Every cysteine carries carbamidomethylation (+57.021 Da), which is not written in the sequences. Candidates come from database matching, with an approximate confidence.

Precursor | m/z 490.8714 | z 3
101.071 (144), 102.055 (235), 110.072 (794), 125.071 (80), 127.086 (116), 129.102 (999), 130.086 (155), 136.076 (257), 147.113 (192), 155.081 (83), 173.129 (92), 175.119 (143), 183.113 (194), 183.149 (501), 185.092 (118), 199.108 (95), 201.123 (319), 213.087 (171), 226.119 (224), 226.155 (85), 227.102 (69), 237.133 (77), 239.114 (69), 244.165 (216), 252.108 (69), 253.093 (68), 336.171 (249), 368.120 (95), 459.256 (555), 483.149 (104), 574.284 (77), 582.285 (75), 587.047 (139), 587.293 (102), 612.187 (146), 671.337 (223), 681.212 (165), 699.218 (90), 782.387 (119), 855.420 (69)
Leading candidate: DDHDESTPDPQSK - 0.99
Precursor error: +1.2 ppm; Share of listed intensity explained: 54%; Cleavages seen: 8 of 12; Protein: Nucleoporin NUP100/NSP100 (NUP100, Q02629); Observed mass: 1469.592 Da
Fragment ions: y1-H2O 129.102, H immonium 110.072, y4 459.256, y6++ 336.171, E immonium 102.055, y6 671.337, y1 147.113, b6-H2O 681.212, y1-NH3 130.086, b5 612.187, Q immonium 101.071, b4 483.149, b3 368.120, b6 699.218, y5 574.284

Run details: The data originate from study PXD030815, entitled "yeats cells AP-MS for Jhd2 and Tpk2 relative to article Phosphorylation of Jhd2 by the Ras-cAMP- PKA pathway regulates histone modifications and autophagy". Species of origin: Saccharomyces cerevisiae. Yeast grown in YPD to OD600 1.0; bead-beater lysis; anti-FLAG or IgG bead pull-down of tagged bait; on-bead reduction, alkylation, trypsin digestion; C18 desalting; nanoLC (PepMap C18, 70 min gradient) on Q Exactive HF, DDA; Proteome Discoverer search with phosphosites. Sample details: material: affinity-purified protein complexes from cell lysate; medium: YPD rich medium; time: grown to OD600 1.0; extract: anti-FLAG or IgG bead affinity purification, on-bead trypsin digest. Peptides were generated by digestion with trypsin. Setup: Q Exactive HF, HCD.